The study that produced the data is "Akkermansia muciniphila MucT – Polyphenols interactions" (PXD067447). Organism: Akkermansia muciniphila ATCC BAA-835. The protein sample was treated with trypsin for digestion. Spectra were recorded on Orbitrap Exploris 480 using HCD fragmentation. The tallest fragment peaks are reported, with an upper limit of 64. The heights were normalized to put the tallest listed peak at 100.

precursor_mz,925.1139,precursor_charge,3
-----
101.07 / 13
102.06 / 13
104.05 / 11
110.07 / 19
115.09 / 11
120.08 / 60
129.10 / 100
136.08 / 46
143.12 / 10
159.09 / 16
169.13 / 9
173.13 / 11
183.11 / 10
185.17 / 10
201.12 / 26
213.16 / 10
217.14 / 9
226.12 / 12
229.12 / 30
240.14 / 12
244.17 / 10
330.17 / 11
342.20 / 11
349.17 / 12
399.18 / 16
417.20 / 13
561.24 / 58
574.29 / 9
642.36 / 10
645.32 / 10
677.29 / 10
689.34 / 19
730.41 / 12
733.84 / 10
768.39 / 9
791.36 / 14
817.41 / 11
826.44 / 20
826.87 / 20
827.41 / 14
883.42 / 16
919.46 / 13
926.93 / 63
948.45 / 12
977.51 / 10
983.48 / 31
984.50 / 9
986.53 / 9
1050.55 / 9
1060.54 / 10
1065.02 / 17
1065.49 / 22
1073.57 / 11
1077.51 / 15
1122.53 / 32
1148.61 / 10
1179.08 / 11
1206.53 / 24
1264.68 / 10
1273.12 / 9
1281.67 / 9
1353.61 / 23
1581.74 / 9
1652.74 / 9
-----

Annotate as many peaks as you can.
immonium Q 101.07 | immonium E 102.06 | immonium M 104.05 | immonium F 120.08 | immonium Y 136.08 | a2 201.12 | b2 229.12 | b3 330.17 | y3 349.17 | b4-18 399.18 | b4 417.20 | y5 561.24 | b6 645.32 | y11(2+) 677.29 | y6 689.34 | y12(2+) 733.84 | y13(2+) 791.36 | y7 817.41 | y14(2+) 826.87 | y15(2+) 883.42 | y16(2+) 926.93 | y8 948.45 | y17(2+) 983.48 | y18(2+) 1065.02 | y9 1077.51 | y19(2+) 1122.53 | y20(2+) 1179.08 | y10 1206.53 | y22(2+) 1273.12 | y11 1353.61 | y13 1581.74 | y14 1652.74

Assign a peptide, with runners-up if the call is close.
* LDTSLDYLSLADLFEEMQKPDCAR (highly likely, 90%)

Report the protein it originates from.
Transglutaminase-like domain-containing protein (Amuc_0769, B2UQ69), residues 496 to 519.